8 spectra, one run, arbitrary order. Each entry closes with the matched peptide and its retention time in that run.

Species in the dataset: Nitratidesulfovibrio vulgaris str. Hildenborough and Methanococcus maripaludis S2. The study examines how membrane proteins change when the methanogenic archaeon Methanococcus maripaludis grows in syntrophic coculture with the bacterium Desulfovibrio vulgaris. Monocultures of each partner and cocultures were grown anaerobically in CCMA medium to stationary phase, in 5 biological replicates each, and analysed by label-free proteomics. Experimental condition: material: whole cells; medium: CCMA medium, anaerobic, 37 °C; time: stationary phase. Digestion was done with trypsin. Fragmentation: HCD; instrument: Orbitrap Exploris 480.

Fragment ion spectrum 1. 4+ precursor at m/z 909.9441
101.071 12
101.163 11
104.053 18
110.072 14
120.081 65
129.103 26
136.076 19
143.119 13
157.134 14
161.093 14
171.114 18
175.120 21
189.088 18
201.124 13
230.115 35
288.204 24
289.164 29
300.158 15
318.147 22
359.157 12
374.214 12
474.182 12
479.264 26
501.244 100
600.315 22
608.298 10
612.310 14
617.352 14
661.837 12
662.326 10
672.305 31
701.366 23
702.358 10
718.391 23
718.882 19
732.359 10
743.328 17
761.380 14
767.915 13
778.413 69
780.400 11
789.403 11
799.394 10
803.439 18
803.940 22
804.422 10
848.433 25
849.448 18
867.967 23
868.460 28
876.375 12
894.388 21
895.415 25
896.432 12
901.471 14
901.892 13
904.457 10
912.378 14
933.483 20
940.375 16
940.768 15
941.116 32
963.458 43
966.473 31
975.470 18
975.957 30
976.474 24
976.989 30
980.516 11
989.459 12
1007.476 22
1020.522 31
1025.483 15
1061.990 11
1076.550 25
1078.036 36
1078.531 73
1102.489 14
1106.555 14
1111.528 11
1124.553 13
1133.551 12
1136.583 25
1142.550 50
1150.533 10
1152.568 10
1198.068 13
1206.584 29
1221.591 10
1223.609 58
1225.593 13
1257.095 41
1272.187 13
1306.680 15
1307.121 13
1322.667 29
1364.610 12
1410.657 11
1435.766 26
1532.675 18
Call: STFTDTTGTLVTQEDSSMEAVLVSGIAYDKDQAR (prob. 0.99)
Fragment matches:
101.071	Imm-Q
104.053	Imm-M
120.081	Imm-F
136.076	Imm-Y
161.093	a2
175.120	y1
189.088	b2
201.124	VT internal
230.115	TQ internal
318.147	b3-H2O
359.157	TQE internal
374.214	y3
474.182	TQED internal
479.264	y13+++
600.315	y5-NH3
612.310	y11++
617.352	y5
661.837	y12++
718.391	y13++
732.359	y6
767.915	y14++
803.439	y15++
803.940	y15++ isotope
867.967	y16++
894.388	b9-H2O
895.415	y7
912.378	b9
933.483	y17++
966.473	y8
976.989	y18++
1007.476	b10-H2O
1020.522	y19++
1025.483	b10
1078.036	y20++
1078.531	y20++ isotope
1106.555	b11-H2O
1124.553	b11
1133.551	y21-H2O++
1136.583	y10
1142.550	y21++
1198.068	y22-NH3++
1206.584	y22++
1223.609	y11
1225.593	b12
1257.095	y23++
1322.667	y12
1435.766	y13
Further peaks fit a co-eluting peptide: AVEPGPGGLPPFTNDAMIDFTVPDNR (3+, m/z 909.78): b2 171.114, y2 289.164, b3 300.158, y4 501.244, y6 701.366, b9 778.413, y7 848.433, y8 963.458, y9 1076.550
RT (min): 42.9

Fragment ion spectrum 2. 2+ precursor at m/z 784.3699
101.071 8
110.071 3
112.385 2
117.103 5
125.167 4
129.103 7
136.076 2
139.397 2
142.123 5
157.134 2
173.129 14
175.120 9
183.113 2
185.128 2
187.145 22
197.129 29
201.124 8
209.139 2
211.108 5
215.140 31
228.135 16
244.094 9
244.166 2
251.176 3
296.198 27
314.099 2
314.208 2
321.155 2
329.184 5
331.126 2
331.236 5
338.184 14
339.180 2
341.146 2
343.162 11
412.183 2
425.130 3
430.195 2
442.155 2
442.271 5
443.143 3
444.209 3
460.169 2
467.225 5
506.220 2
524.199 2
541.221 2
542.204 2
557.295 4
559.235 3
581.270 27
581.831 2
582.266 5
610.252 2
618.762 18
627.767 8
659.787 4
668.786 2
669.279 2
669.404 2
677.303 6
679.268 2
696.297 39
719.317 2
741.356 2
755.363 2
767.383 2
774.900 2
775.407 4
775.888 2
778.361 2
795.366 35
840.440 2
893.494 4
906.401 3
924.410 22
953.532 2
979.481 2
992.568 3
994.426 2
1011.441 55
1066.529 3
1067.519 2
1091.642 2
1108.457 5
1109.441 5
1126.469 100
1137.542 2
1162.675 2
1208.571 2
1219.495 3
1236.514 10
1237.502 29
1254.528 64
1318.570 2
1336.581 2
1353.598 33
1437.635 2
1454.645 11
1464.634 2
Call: ITVQDSEVDNEYR (prob. 0.99)
Fragment matches:
101.071	Imm-Q
136.076	Imm-Y
173.129	TV-CO internal
175.120	y1
183.113	TV-H2O internal
187.145	a2
197.129	b2-H2O
201.124	TV internal
215.140	b2
228.135	VQ internal
244.094	QD internal
296.198	b3-H2O
314.208	b3
321.155	y2-NH3
329.184	TVQ internal
331.126	QDS internal
338.184	y2
343.162	VQD internal
430.195	VQDS internal
442.271	b4
444.209	TVQD internal
460.169	QDSE internal
467.225	y3
506.220	y8++
557.295	b5
581.270	y4
618.762	y10-H2O++
627.767	y10++
668.786	y11-NH3++
677.303	y11++
679.268	y5-NH3
696.297	y5
719.317	y12-NH3++
755.363	b7-H2O
795.366	y6
906.401	y7-H2O
924.410	y7
1011.441	y8
1108.457	y9-H2O
1109.441	y9-NH3
1126.469	y9
1236.514	y10-H2O
1237.502	y10-NH3
1254.528	y10
1336.581	y11-NH3
1353.598	y11
1454.645	y12
RT (min): 18.8

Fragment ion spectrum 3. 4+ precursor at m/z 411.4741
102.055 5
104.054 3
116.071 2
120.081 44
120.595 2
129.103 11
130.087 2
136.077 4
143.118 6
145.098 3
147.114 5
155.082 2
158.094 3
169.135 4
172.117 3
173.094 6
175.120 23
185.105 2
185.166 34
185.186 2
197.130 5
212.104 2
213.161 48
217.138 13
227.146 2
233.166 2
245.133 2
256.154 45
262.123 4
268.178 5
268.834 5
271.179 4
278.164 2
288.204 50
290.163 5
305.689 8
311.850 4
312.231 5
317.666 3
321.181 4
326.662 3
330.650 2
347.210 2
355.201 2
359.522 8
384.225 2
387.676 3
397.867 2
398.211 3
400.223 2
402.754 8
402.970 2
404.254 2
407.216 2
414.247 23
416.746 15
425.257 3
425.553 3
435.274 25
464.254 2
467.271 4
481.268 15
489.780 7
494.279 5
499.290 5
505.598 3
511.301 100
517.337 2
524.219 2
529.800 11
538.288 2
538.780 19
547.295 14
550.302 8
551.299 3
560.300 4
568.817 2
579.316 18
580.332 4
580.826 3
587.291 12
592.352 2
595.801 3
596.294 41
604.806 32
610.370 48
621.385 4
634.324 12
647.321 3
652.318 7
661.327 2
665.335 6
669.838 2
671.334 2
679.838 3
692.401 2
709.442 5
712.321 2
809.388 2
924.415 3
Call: KRPDRPVEDDFLR (prob. 0.99)
Fragment matches:
102.055	Imm-E
120.081	Imm-F
158.094	y1-NH3
175.120	y1
268.178	b2-NH3
271.179	y2-NH3
288.204	y2
407.216	p-NH3++++
416.746	b7-NH3++
425.257	b7++
435.274	y3
481.268	b8-NH3++
489.780	b8++
505.598	y12+++
538.288	b9-H2O++
538.780	b9-NH3++
547.295	b9++
550.302	y4
595.801	b10-H2O++
596.294	b10-NH3++
604.806	b10++
647.321	y5-H2O
665.335	y5
669.838	b11-NH3++
671.334	y11-NH3++
679.838	y11++
Further peaks fit a co-eluting peptide: LVVPPAAR (2+, m/z 411.77): b2 213.161, b3 312.231, y4 414.247, y5 511.301, y6 610.370, y7 709.442
RT (min): 15.8

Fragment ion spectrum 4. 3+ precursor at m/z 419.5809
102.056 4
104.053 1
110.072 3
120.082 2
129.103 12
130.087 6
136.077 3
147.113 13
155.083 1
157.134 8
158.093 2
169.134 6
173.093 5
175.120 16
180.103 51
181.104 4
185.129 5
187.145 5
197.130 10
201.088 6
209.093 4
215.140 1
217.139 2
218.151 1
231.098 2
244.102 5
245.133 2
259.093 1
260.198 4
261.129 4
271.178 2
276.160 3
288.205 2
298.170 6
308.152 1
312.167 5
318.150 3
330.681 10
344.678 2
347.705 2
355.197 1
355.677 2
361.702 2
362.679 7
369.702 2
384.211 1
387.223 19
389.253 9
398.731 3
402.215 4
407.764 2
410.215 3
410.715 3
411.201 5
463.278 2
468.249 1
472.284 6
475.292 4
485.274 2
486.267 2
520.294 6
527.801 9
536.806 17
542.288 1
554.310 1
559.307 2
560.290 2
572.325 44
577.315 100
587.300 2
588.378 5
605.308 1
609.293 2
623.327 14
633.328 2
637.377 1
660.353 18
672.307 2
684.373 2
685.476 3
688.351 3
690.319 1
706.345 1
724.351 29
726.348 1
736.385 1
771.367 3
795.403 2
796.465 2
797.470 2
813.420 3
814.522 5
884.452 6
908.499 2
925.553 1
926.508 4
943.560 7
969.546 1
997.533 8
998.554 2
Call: IAEEEGRVLLK (prob. 0.99)
Fragment matches:
102.056	Imm-E
129.103	y1-H2O
130.087	y1-NH3
147.113	y1
157.134	a2
185.129	b2
187.145	y3++
260.198	y2
407.764	y7++
463.278	y8-H2O++
472.284	y8++
527.801	y9-H2O++
536.806	y9++
572.325	y10++
685.476	y6
814.522	y7
884.452	b8
925.553	y8-H2O
943.560	y8
969.546	a9
997.533	b9
Further peaks fit a co-eluting peptide: LM[+15.9949]GMTIR (2+, m/z 419.22): y1 175.120, b2 261.129, y2 288.205, b3 318.150, y3 389.253, y4 520.294, y5 577.315, y6 724.351
RT (min): 17.1

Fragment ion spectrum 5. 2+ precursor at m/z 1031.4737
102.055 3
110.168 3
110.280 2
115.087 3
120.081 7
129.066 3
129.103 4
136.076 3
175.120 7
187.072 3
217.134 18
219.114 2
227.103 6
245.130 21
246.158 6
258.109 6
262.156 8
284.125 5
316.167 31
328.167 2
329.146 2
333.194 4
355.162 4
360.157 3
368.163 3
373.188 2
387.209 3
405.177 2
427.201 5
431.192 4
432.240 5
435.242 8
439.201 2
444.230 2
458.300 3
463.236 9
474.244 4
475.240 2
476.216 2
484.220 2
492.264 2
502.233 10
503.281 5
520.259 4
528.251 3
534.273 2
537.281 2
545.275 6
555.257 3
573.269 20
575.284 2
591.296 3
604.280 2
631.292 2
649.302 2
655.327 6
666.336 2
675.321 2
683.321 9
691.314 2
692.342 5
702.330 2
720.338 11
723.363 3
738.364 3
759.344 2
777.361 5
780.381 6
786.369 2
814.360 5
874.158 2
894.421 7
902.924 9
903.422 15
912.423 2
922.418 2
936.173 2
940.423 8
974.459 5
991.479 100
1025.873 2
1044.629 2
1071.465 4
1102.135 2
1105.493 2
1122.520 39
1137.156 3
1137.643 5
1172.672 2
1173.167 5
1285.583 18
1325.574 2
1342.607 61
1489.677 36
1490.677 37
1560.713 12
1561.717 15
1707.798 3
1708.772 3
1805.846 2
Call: AGEPFAFGYMPNGGYAWAR (prob. 0.99)
Fragment matches:
102.055	Imm-E
120.081	Imm-F
129.066	b2
136.076	Imm-Y
175.120	y1
187.072	GE internal
217.134	PF-CO internal
219.114	FA internal
227.103	EP internal
245.130	PF internal
246.158	y2
258.109	b3
284.125	GEP internal
316.167	PFA internal
355.162	b4
368.163	FGY internal
431.192	GEPF internal
432.240	y3
439.201	AFGY internal
463.236	PFAF internal
484.220	b5-H2O
502.233	b5
520.259	PFAFG internal
545.275	a6
555.257	b6-H2O
573.269	b6
666.336	y5
683.321	PFAFGY internal
692.342	a7
702.330	b7-H2O
720.338	b7
723.363	y6
759.344	b8-H2O
777.361	b8
780.381	y7
894.421	y8
902.924	y16++
903.422	y16++ isotope
912.423	a9
922.418	b9-H2O
940.423	b9
974.459	y9-NH3
991.479	y9
1071.465	b10
1105.493	y10-NH3
1122.520	y10
1285.583	y11
1325.574	y12-NH3
1342.607	y12
1489.677	y13
1490.677	y13 isotope
1560.713	y14
1561.717	y14 isotope
RT (min): 41.4

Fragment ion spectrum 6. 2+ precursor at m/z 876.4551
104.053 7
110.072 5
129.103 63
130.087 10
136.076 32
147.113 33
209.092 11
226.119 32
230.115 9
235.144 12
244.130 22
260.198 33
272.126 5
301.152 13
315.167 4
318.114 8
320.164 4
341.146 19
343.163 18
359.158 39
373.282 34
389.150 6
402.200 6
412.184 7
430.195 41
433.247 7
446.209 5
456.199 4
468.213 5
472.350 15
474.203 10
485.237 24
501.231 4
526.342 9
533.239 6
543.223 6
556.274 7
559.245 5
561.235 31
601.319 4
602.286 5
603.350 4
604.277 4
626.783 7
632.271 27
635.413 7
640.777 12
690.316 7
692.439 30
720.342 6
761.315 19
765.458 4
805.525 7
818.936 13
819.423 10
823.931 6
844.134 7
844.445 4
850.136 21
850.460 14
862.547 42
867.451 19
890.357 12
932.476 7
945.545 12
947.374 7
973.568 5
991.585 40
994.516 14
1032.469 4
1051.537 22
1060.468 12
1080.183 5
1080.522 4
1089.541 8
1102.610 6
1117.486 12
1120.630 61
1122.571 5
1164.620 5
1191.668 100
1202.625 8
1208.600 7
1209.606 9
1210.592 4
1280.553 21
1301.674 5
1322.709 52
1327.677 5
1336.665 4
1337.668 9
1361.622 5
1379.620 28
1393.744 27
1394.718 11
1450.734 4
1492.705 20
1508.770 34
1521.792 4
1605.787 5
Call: DKDAMAEEGLGYVLIK (prob. 0.99)
Fragment matches:
104.053	Imm-M
129.103	y1-H2O
130.087	y1-NH3
136.076	Imm-Y
147.113	y1
226.119	b2-H2O
244.130	b2
260.198	y2
315.167	KDA internal
318.114	DAM internal
320.164	GYV internal
341.146	b3-H2O
359.158	b3
373.282	y3
389.150	DAMA internal
402.200	a4
412.184	b4-H2O
430.195	b4
433.247	LGYV internal
446.209	KDAM internal
472.350	y4
533.239	a5
543.223	b5-H2O
559.245	b11++
561.235	b5
604.277	a6
632.271	b6
635.413	y5
640.777	b12++
690.316	b13++
692.439	y6
761.315	b7
805.525	y7
818.936	y15++
862.547	y8
867.451	p-H2O++
890.357	b8
947.374	b9
973.568	y9-H2O
991.585	y9
1032.469	a10
1060.468	b10
1102.610	y10-H2O
1117.486	b11
1120.630	y10
1191.668	y11
1280.553	b12
1322.709	y12
1379.620	b13
1393.744	y13
1492.705	b14
1508.770	y14
1605.787	b15
RT (min): 32.8

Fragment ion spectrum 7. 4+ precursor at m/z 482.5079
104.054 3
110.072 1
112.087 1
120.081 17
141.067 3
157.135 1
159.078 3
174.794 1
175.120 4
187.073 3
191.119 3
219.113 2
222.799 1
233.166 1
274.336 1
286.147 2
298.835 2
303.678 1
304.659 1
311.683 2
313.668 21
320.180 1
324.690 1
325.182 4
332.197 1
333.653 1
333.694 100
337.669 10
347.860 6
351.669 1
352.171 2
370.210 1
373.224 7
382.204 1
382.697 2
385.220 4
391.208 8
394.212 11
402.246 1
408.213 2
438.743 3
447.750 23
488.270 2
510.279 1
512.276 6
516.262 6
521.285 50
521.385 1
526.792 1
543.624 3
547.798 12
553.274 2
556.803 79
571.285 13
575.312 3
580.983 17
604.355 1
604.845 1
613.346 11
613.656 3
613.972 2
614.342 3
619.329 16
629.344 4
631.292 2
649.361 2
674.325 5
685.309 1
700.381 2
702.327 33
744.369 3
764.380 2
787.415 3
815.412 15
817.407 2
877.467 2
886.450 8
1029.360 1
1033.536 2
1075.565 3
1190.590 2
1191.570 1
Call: ADLRDMLAFLDHRPTR (prob. 0.99)
Fragment matches:
104.054	Imm-M
110.072	Imm-H
112.087	Imm-R-NH3
120.081	Imm-F
159.078	a2
175.120	y1
187.073	b2
191.119	AF-CO internal
219.113	AF internal
222.799	y5+++
286.147	b5++
298.835	y7+++
324.690	y5-H2O++
325.182	y5-NH3++
332.197	LAF internal
333.694	y5++
347.860	y8+++
351.669	b6++
373.224	y3
382.204	y6-H2O++
382.697	y6-NH3++
385.220	DLR internal
391.208	y6++
408.213	b7++
438.743	y7-H2O++
447.750	y7++
512.276	y8-H2O++
516.262	LRDM internal
521.285	y8++
547.798	y9-H2O++
553.274	b5-H2O
556.803	y9++
571.285	b5
580.983	y14+++
613.346	y10++
619.329	y15+++
649.361	y5-NH3
702.327	b6
764.380	y6-NH3
787.415	a7
815.412	b7
877.467	y7-NH3
886.450	b8
RT (min): 37.1

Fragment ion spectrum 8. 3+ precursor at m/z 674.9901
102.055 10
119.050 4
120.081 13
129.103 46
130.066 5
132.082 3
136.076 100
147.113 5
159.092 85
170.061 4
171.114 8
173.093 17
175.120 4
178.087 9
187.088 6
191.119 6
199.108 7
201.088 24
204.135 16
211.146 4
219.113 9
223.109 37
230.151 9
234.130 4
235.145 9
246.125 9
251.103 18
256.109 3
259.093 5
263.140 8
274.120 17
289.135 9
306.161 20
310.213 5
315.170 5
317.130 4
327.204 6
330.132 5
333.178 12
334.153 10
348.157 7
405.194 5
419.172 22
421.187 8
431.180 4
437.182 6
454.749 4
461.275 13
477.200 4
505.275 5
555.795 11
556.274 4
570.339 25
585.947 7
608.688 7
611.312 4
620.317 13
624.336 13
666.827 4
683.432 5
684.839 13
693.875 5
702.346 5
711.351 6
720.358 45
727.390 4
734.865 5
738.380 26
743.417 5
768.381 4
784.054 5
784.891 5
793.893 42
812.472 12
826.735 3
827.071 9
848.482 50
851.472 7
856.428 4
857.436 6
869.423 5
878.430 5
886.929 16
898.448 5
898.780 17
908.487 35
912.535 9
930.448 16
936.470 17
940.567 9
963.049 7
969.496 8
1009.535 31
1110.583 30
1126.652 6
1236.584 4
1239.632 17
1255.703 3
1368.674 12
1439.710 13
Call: YSWFAEETTGLNYKEGK (prob. 0.99)
Fragment matches:
102.055	Imm-E
120.081	Imm-F
129.103	y1-H2O
136.076	Imm-Y
147.113	y1
159.092	Imm-W
171.114	GL internal
173.093	AE-CO internal
191.119	FA-CO internal
201.088	AE internal
204.135	y2
219.113	FA internal
223.109	a2
246.125	SW-CO internal
251.103	b2
256.109	SW-H2O internal
259.093	EE internal
274.120	SW internal
315.170	y3-H2O
330.132	AEE internal
333.178	y3
348.157	FAE internal
405.194	WFA internal
419.172	b3-H2O
421.187	SWF internal
431.180	AEET internal
437.182	b3
454.749	y8++
461.275	y4
477.200	FAEE internal
505.275	y9++
555.795	y10++
611.312	y11-H2O++
620.317	y11++
624.336	y5
684.839	y12++
711.351	y13-H2O++
720.358	y13++
738.380	y6
784.891	y14-H2O++
793.893	y14++
851.472	y7
886.929	y15++
908.487	y8
930.448	y16++
1009.535	y9
1110.583	y10
1239.632	y11
1368.674	y12
1439.710	y13
RT (min): 30.2